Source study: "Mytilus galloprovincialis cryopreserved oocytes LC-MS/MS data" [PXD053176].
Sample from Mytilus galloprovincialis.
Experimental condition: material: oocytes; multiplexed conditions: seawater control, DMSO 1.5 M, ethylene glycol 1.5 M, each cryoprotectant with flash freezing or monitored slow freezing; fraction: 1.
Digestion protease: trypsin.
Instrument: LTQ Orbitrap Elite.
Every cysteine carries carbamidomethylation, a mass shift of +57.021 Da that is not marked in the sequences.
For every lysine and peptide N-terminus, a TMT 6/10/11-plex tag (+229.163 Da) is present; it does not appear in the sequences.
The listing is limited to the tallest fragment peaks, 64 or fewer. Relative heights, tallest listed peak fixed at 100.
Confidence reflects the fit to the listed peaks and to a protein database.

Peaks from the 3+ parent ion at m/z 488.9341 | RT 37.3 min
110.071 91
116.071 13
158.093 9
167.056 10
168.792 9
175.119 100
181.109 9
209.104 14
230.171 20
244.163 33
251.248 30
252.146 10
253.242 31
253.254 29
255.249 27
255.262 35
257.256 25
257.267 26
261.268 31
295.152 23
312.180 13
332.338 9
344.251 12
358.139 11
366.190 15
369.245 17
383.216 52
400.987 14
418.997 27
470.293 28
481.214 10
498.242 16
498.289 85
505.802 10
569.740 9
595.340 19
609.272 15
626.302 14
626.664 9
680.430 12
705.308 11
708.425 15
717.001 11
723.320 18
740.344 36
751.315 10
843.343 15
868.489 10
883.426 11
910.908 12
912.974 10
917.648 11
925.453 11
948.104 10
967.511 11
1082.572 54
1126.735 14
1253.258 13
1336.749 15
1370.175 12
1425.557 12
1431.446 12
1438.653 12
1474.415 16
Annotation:
y1+ 175.119
H immonium 110.071
b2-NH3+ 498.289
b7+ 1082.572
y3+ 383.216
y6+ 740.344
y2-NH3+ 295.152
tag ion 230.171
b3-NH3+ 595.340
y6-NH3+ 723.320
y4+ 498.242
b4-NH3+ 708.425
y3-NH3+ 366.190
y5-NH3+ 609.272
int. AH 209.104
y5+ 626.302
y2+ 312.180
int. NQD 358.139
y4-NH3+ 481.214
y1-NH3+ 158.093
int. AH-CO 181.109
Sequences that fit:
* REPINQDAHR: 0.99
Theoretical neutral mass: 1463.7796 Da
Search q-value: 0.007
From protein: Epidermal growth factor receptor kinase substrate 8 (MGAL_10B049922, A0A8B6GM34)
Species: Mytilus galloprovincialis
Observed mass: 1463.780 Da
Residues whose order the peaks leave open: R1-I4